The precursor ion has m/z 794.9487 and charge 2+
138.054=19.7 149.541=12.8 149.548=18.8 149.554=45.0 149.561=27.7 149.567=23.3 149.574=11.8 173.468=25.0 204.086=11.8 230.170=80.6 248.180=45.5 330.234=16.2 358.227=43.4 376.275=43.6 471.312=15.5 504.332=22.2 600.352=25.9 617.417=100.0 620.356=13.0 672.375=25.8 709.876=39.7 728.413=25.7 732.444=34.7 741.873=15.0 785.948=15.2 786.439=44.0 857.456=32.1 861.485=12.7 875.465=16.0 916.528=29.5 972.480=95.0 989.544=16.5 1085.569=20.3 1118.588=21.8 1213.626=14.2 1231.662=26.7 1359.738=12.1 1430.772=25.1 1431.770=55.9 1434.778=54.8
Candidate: (tmt)-QLEQEN(deam)LQK(tmt)
Conf.: secure, 99%
Monoisotopic mass: 1587.8874 Da | Error: -2.9 ppm | Intensity explained: 57% | Backbone bonds with an ion: 8 of 8 | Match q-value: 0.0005 | Source protein: Putative tropomyosin protein (CTHT_0027890, G0S7E8) | Location: 31-39 | Species: Chaetomium thermophilum | Precursor neutral mass: 1587.883 Da | Residues whose order the peaks leave open: none
Assignments:
  617.417 y3
  972.480 b6
  230.170 tag ion
  786.439 precursor-NH3^2
  376.275 y1
  358.227 b1
  732.444 y4
  857.456 b5
  1231.662 y8
  600.352 b3
  728.413 b4
  504.332 y2
  1118.588 y7
  1085.569 b7
  989.544 y6
  330.234 a1
  471.312 b2
  785.948 precursor-H2O^2
  1213.626 b8
  861.485 y5

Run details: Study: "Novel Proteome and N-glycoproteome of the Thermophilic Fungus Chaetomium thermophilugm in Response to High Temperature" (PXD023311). Sample source (organism): Thermochaetoides thermophila. Sample conditions: strain: CGMCC 3.17990; material: mycelium; medium: CCM medium; time: 3 days growth; temperature: 30, 50 and 55 °C mixed in one TMT set; fraction: 4. Proteins were digested with trypsin. For these measurements the instrument was Q Exactive Plus and fragmentation was done by HCD.